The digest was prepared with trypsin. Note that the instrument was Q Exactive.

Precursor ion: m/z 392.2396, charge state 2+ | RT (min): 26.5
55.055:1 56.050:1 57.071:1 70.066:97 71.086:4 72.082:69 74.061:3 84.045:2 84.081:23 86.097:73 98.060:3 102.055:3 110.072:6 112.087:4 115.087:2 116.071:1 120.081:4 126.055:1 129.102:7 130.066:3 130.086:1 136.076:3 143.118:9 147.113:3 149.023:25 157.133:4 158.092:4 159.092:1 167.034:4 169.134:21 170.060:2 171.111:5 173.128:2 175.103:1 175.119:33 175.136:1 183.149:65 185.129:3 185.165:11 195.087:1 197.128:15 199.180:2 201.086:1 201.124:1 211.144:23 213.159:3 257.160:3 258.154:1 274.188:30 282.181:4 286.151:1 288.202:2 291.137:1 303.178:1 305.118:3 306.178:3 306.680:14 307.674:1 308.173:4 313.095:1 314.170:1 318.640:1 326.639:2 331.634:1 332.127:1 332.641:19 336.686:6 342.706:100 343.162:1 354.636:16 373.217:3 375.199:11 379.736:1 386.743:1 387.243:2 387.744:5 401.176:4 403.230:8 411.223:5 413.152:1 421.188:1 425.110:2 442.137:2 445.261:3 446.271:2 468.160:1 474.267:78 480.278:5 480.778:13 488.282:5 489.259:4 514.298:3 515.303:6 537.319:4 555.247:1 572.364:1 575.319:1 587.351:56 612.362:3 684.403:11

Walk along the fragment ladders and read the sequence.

Neutral mass 782.465 Da (precursor m/z 392.2396, 2+).

Take water plus a proton (19.018) as the start and read the y series from the C-terminus:
y1 175.119: +156.101 = R
y2 274.188: +99.069 = V
y3 403.230: +129.042 = E
y4 474.267: +71.037 = A
y5 587.351: +113.084 = L/I
y6 684.403: +97.052 = P
Mass difference, last y ion to MH+: 99.07 = V

Match = VPLAEVR, mass (calc.) = 782.465 Da. Note that the steps do not separate L from I.

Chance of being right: 99%
Annotated peaks: immonium P = 70.07, immonium V = 72.08, immonium E-H2O = 84.05, immonium L/I = 86.10, immonium E = 102.06, immonium R-NH3 = 112.09, int. LA-CO = 157.13, y1-NH3 = 158.09, a2 = 169.13, y1 = 175.12, int. PL-CO = 183.15, int. LA = 185.13, b2 = 197.13, int. AE = 201.09, int. PL = 211.14, y2-NH3 = 257.16, y2 = 274.19, int. PLA = 282.18, int. LAE = 314.17, y6 2+ = 342.71, y3 = 403.23, int. PLAE = 411.22, y4 = 474.27, y5 = 587.35, y6 = 684.40